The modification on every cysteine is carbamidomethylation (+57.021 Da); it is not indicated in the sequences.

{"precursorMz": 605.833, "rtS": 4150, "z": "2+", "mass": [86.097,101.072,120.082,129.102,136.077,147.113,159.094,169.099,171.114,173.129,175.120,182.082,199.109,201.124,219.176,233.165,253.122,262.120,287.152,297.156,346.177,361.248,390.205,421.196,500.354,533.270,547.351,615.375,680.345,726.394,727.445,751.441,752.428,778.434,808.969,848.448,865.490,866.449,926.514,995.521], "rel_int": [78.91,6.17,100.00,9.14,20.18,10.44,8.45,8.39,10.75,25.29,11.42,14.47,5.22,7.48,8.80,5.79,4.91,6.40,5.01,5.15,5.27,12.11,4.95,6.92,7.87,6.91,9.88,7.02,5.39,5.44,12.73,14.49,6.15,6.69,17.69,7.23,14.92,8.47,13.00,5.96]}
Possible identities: {"[+27.9949]-GIFNGFSVTLK": "highly likely"}
Mods: formylation on the N-terminus | Elemental formula: C57H87N13O16 | Calculated monoisotopic mass: 1209.6394 Da | Cleavages seen: 6 of 10 | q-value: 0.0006 | From protein: Solute carrier family 25 member 3 (SLC25A3, Q00325) | Observed mass: 1209.651 Da
Ions assigned:
147.113  y1
361.248  y3
547.351  y5
751.441  y7
865.490  y8
199.109  b2
346.177  b3
129.102  y1-H2O
848.448  y8-NH3
995.521  y9-NH3
171.114  a2
173.129  int VT-CO
201.124  int VT
262.120  int FN
86.097  Imm-L/I
120.082  Imm-F

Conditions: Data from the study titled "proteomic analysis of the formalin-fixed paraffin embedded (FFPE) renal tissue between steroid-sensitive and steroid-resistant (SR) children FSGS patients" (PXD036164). The sample comes from Homo sapiens. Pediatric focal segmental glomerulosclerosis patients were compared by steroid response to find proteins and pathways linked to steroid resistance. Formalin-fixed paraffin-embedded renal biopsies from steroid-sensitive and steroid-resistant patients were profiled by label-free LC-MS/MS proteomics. The peptides come from proteins digested with trypsin. Instrument = Q Exactive HF; fragmentation = HCD.